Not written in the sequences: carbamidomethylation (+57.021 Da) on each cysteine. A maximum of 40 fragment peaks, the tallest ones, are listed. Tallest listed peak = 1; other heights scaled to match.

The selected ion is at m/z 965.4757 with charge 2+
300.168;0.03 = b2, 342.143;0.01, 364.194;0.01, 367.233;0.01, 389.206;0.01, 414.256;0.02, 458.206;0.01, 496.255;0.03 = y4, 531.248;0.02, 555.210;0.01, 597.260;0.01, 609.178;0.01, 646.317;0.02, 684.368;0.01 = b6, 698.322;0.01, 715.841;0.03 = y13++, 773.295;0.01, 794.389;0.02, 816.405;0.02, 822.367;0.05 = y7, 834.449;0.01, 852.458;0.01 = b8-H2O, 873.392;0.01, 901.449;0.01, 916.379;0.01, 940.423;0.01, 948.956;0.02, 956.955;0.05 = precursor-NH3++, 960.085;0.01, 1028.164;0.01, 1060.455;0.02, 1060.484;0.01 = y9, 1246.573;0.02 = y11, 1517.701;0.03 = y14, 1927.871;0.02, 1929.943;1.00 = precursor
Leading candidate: LWISPSSVHTPNDAYSR
Confidence in the match: fairly confident
Lower-ranked matches: none close
Modified residues: none
Calculated mass: 1928.9381 Da
Matched intensity: 78%
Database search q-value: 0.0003
Order not shown by the fragments: L1-W2, P5-S6, S7-V8, H9-T10, P11-D13, A14-R17

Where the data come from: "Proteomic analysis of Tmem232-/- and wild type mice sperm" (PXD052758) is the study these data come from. Species sampled: Mus musculus. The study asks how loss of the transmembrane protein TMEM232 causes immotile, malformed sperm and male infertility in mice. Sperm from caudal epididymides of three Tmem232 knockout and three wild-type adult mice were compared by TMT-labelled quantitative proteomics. The sample: material: sperm from caudal epididymis; time: 8 weeks old; multiplexed genotypes: Tmem232 knockout and wild type. Cleaved with trypsin. Measurements were performed with timsTOF Pro as the instrument. The software merged each recognised isotope cluster into one peak at charge 1.